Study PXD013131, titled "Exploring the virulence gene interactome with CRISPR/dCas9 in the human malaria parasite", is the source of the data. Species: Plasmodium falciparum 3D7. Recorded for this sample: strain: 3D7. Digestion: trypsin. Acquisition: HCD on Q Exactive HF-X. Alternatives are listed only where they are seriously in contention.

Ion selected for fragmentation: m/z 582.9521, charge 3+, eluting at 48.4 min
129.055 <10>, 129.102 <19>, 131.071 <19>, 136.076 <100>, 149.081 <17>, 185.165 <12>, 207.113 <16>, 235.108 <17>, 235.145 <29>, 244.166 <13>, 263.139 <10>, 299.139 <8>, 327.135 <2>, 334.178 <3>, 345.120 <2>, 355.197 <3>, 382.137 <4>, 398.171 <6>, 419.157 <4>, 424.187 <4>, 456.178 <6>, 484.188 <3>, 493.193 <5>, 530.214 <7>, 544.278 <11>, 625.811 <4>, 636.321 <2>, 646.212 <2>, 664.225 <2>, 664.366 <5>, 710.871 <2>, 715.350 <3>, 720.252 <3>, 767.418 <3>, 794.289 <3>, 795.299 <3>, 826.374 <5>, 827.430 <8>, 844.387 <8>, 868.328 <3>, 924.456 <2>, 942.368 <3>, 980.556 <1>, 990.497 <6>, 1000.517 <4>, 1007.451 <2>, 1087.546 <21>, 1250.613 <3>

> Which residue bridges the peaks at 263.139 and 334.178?
That is a gap of 71.039, so it matches alanine (A) (residue mass 71.037).

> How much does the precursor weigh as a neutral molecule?
1745.834 Da [(m/z − 1.00728) × 3].

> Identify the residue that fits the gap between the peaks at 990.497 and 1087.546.
The interval measures 97.049 and matches proline (P), residue mass 97.053.

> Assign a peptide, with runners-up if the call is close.
  VYAYYPYYYKEPK - 0.99

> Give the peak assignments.
129.10: y1-H2O+
136.08: imm Y
207.11: YA-CO internal
235.11: YA internal
235.15: a2+
244.17: y2+
263.14: b2+
299.14: YY-CO internal
327.14: YY internal
334.18: b3+
355.20: y3-H2O+
398.17: YAY internal
424.19: YYP internal
544.28: y8++
625.81: y9++
664.37: y5+
715.35: PYYYK internal
827.43: y6+
844.39: PYYYKE internal
990.50: y7+
1087.55: y8+
1250.61: y9+